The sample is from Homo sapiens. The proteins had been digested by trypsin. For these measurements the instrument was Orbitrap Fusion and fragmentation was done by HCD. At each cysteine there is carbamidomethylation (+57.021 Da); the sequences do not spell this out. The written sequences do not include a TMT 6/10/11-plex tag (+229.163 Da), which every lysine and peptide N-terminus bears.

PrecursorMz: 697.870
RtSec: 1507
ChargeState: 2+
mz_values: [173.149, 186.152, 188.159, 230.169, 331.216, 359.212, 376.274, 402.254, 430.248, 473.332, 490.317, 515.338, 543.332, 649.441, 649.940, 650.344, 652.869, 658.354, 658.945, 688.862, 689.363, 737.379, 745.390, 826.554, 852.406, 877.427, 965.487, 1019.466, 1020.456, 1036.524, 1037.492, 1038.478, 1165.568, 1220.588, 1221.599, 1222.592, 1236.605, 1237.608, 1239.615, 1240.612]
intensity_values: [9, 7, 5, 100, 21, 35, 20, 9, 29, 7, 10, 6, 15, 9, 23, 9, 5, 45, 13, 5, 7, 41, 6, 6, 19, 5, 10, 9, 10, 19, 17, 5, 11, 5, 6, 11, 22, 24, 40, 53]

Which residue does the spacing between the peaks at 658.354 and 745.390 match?
The step is 87.036; serine (S) has residue mass 87.032 and matches it.

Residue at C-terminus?
Residue: lysine (K).

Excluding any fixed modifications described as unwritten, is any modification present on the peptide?
Yes. Modification list: deamidation on N4.

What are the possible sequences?
EALN(+0.98)SCNK (very strong, 99%)

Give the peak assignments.
376.274 → y1 +K
490.317 → y2 +N
650.344 → y3 +C
737.379 → y4 +S
852.406 → y5 +N(+0.98)
965.487 → y6 +L
1036.524 → y7 +A
359.212 → b1 +E
430.248 → b2 +A
543.332 → b3 +L
658.354 → b4 +N(+0.98)
745.390 → b5 +S
1019.466 → b7 +CN
331.216 → a1
402.254 → a2
515.338 → a3
688.862 → p-H2O^2+
230.169 → intact tag
689.363 → p-H2O^2+ isotope

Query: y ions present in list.
y1, y2, y3, y4, y5, y6 and y7.

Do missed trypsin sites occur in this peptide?
There are none.